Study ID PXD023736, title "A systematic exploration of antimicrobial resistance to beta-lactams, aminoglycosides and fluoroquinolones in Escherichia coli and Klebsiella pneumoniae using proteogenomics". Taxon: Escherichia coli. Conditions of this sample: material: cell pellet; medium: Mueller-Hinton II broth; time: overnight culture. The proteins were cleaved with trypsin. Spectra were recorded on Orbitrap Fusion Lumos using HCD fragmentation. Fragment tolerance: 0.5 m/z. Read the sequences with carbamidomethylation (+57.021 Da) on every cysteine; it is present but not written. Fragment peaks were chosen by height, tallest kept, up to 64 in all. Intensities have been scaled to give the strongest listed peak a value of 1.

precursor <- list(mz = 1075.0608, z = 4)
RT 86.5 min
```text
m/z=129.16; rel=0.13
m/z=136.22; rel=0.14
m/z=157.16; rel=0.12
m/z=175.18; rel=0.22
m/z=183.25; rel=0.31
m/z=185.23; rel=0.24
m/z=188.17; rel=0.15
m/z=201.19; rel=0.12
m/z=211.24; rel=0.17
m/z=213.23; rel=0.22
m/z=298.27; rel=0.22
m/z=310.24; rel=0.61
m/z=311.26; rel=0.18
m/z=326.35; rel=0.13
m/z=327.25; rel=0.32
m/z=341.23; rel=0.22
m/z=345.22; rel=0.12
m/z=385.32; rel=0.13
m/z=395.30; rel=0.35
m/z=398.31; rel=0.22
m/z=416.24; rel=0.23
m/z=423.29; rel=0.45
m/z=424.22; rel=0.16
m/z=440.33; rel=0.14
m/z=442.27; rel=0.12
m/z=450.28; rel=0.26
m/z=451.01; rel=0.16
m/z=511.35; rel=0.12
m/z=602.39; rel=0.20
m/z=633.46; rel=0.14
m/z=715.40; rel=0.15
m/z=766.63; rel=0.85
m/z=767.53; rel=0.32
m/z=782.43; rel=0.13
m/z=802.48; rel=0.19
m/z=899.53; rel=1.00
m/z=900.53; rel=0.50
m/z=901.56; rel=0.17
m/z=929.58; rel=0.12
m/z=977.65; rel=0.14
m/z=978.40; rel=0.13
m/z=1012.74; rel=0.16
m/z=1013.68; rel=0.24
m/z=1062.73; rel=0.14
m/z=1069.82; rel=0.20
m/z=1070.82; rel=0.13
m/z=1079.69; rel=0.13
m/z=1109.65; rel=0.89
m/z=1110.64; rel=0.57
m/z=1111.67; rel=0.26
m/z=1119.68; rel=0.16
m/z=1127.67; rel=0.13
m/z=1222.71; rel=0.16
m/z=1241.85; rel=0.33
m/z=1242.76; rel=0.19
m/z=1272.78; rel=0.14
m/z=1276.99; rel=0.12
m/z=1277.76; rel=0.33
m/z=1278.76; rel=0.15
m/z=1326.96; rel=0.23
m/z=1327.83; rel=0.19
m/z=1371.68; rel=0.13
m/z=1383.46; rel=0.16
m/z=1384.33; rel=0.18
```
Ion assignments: {"175.18": "y1 +R", "602.39": "y5", "715.40": "y6 +I", "802.48": "y7 +S", "899.53": "y8 +P", "450.28": "y8(2+)", "1012.74": "y9 +I", "1109.65": "y10 +P", "1222.71": "y11 +I", "766.63": "y14(2+) +PPD", "345.22": "b3 +ESQ", "416.24": "b4 +A", "1127.67": "b20(2+)", "1241.85": "b22(2+) +LD", "1326.96": "b24(2+) +AV", "1383.46": "b25(2+) +L", "157.16": "y1-18", "385.32": "y3-17", "327.25": "b3-18", "511.35": "b5-18", "136.22": "immonium Y", "900.53": "y8 isotope", "1110.64": "y10 isotope"}
Sequence: ESQAIGDYVLAHAYLRDDHVLDAVLPPDIPIPSIAEVQR with an M+1 precursor [35%] or anything else [65%]
Neutral mass: 4296.214 Da (M+1 peak)